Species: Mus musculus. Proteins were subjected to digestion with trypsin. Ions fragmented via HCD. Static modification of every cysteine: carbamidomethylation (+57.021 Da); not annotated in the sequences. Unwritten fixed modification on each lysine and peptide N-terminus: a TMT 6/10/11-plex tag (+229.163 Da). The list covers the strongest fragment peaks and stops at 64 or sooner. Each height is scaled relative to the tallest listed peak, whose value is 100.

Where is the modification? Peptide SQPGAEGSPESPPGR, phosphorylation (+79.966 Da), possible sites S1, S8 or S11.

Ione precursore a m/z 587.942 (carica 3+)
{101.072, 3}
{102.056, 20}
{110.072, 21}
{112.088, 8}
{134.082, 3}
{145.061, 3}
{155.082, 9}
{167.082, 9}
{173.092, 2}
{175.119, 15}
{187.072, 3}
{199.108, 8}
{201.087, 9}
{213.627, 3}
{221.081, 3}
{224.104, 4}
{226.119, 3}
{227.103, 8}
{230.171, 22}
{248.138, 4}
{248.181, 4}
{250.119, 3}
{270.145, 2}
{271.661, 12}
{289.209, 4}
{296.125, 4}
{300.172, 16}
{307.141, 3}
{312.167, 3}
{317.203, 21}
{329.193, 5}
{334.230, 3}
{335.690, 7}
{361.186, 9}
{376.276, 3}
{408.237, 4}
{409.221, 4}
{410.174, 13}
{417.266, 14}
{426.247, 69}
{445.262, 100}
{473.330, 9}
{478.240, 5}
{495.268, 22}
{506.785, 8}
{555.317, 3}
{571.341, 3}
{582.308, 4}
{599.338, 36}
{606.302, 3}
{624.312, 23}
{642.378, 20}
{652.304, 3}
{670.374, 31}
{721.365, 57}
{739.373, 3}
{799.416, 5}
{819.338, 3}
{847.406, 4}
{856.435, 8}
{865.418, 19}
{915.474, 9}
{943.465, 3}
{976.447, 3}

S11 accounts for y7++ at 410.174, y7+ at 819.338 and b8+ at 943.465, which S8 cannot do. b2+ at 445.262, b4+ at 599.338 and b5+ at 670.374: consistent with S11, not with S1. Site: S11. Peptide: SQPGAEGSPES(+79.97)PPGR.

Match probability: 99%
Interpreted peaks: y1+ = 175.119; y3+ = 329.193; y4+ = 426.247; y4++ = 213.627; y7+ = 819.338; y7++ = 410.174; b1+ = 317.203; b2+ = 445.262; b4+ = 599.338; b5+ = 670.374; b6+ = 799.416; b7+ = 856.435; b8+ = 943.465; y3-NH3+ = 312.167; y4-H2O+ = 408.237; y4-NH3+ = 409.221; y5-H3PO4+ = 495.268; y5-H3PO4++ = 248.138; y6-H3PO4+ = 624.312; y7-H3PO4+ = 721.365; y7-H3PO4++ = 361.186; y9-H3PO4+ = 865.418; b4-NH3+ = 582.308; a1+ = 289.209; a2+ = 417.266; a4+ = 571.341; a5+ = 642.378; a8+ = 915.474; internal GS = 145.061; internal PG = 155.082; internal AE-CO = 173.092; internal EG = 187.072; internal PE-CO = 199.108; internal AE = 201.087; internal QP = 226.119; internal PE = 227.103; Q immonium = 101.072; E immonium = 102.056; R-NH3 immonium = 112.088; tag ion = 230.171